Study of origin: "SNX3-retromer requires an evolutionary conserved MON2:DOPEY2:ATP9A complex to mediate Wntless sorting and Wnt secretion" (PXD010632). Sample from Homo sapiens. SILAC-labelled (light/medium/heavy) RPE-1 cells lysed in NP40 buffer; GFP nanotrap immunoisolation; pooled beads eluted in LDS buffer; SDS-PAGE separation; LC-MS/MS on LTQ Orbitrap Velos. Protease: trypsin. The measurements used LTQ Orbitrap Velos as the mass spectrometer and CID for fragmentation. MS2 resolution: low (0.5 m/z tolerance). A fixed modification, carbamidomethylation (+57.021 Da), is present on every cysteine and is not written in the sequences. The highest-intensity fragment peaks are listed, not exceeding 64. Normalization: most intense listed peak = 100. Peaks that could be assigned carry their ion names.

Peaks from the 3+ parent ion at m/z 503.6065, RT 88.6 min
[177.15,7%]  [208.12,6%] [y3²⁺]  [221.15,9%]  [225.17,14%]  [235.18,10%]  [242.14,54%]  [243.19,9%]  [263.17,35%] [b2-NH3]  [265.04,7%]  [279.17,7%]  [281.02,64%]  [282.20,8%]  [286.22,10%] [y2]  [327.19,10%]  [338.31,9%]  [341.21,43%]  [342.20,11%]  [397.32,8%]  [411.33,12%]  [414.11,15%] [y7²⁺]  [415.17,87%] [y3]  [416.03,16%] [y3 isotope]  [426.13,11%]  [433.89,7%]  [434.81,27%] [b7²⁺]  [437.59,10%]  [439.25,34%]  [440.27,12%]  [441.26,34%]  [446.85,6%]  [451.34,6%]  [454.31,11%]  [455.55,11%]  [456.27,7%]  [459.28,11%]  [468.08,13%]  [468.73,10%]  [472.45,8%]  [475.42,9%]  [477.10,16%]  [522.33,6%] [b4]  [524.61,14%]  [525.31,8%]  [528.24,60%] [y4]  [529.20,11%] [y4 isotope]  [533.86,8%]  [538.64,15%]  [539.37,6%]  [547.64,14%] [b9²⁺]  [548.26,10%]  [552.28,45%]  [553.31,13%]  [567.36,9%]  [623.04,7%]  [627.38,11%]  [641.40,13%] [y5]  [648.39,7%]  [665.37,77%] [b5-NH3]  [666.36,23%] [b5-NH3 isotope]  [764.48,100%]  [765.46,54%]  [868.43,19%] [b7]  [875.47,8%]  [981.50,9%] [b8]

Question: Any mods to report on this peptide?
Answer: Yes, report a heavy SILAC label on R2 and a heavy SILAC label on R12.

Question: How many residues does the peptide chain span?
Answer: 12 residues long.

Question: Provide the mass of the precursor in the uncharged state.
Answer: A neutral mass of 1507.798 Da follows from (m/z − 1.00728) × 3.

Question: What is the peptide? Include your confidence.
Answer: LR[+10.0083]LECADLLETR[+10.0083] (near certain)

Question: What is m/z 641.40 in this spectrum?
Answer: Ion y5 is the peak at m/z 641.40: the last 5 residues (LLETR), charge 1+.

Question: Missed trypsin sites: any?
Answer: No site was missed.

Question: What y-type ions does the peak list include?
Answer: y2, y3, y4, y5 and y7.

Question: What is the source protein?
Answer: Aspartate--tRNA ligase, mitochondrial (DARS2, Q6PI48), residues 455 to 466.